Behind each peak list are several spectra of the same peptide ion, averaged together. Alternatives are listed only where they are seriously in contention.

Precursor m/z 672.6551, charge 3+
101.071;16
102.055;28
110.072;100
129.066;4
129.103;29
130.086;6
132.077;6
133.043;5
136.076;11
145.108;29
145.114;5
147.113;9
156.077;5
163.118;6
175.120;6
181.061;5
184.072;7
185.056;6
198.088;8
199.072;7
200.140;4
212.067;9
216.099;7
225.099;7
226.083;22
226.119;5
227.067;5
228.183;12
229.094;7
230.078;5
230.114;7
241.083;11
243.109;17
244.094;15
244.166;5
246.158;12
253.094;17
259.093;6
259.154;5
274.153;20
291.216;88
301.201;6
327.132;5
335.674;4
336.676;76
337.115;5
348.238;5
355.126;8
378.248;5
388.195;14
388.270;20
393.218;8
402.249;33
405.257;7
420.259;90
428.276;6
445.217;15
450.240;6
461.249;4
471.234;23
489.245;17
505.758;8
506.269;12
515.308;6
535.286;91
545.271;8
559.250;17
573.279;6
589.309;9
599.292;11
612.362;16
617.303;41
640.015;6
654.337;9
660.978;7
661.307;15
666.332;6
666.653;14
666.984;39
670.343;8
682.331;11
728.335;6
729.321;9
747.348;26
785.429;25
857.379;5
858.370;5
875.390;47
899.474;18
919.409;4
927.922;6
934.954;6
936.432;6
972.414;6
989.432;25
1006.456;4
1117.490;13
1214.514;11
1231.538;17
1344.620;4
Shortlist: {"[iTRAQ4plex]-ENTQEENQNIHDEK[iTRAQ4plex]": "confident"}
Formula: C76[13C]6H130N24[15N]2O33
Calculated monoisotopic mass: 2014.9436 Da
Order taken from the database: none
Ion assignments: imm. H = 110.07; y3 = 535.29; y2 = 420.26; y1 = 291.22; y4²⁺ = 336.68; b6 = 875.39; b4 = 617.30; p-NH3³⁺ = 666.98; y2-H2O = 402.25; whole tag = 145.11; imm. E = 102.06; b7 = 989.43; y5 = 785.43; b3-H2O = 471.23; internal EN-H2O = 226.08; b1 = 274.15; y6 = 899.47; b9 = 1231.54; internal NQ = 243.11; b3 = 489.25; internal HD = 253.09; imm. Q = 101.07; internal EN = 244.09; b2 = 388.20; p-H2O³⁺ = 666.65; b8 = 1117.49; a1 = 246.16; b4-H2O = 599.29; b9-NH3 = 1214.51; internal EE-H2O = 241.08; y4-H2O = 654.34; b5-NH3 = 729.32; a4 = 589.31; internal NT-H2O = 198.09; y5²⁺ = 393.22; y7-NH3²⁺ = 505.76; internal TQ = 230.11; internal HD-CO = 225.10; internal NT = 216.10; b5-H2O = 728.34; b7-NH3 = 972.41; y6²⁺ = 450.24; internal EE = 259.09; b6-NH3 = 858.37; b6-H2O = 857.38; a3 = 461.25; b10 = 1344.62

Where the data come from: Organism of origin: Plasmodium falciparum. Frag. method: HCD.